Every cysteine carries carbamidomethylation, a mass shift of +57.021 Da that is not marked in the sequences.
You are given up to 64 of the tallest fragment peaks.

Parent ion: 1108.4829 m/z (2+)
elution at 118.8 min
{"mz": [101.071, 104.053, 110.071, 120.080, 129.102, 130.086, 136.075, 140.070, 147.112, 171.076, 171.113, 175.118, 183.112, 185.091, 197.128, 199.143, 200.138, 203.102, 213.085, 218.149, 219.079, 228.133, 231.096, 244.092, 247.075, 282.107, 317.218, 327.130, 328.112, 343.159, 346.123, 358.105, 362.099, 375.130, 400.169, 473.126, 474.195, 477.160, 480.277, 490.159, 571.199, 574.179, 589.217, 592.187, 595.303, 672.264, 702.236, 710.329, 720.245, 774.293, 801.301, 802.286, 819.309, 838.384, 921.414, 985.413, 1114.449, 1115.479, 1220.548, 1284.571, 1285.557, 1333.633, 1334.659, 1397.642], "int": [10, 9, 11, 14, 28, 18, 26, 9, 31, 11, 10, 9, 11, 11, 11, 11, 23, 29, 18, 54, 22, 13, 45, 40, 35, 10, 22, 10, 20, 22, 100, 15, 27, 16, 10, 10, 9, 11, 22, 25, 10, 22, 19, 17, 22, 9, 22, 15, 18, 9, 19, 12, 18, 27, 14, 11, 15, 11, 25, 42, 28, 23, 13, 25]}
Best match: TEDMDQVLGLEM(+15.99)GADDYVAK
Estimated confidence: confident
Calculated monoisotopic mass: 2214.9661 Da; Explained intensity: 76%; Stretches of unproven order: T1-E2, G9-L10, G13-A14
Identified fragments: 101.07: imm(Q), 104.05: imm(M), 129.10: y1-H2O+, 130.09: y1-NH3+, 136.08: imm(Y), 147.11: y1+, 171.11: LG internal, 200.14: y2-H2O+, 203.10: a2+, 213.09: b2-H2O+, 218.15: y2+, 219.08: DM-CO internal, 228.13: QV internal, 231.10: b2+, 244.09: DQ internal, 247.08: DM internal, 317.22: y3+, 328.11: b3-H2O+, 343.16: DQV internal, 346.12: b3+, 362.10: DMD internal, 375.13: MDQ internal, 474.20: MDQV internal, 477.16: b4+, 480.28: y4+, 490.16: DMDQ internal, 574.18: b5-H2O+, 592.19: b5+, 595.30: y5+, 702.24: b6-H2O+, 710.33: y6+, 720.25: b6+, 801.30: b7-H2O+, 802.29: b7-NH3+, 819.31: b7+, 838.38: y8+, 985.41: y9+, 1114.45: y10+, 1284.57: y12+, 1397.64: y13+

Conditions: The digesting enzyme was trypsin. How were the spectra acquired? On Q Exactive, using HCD.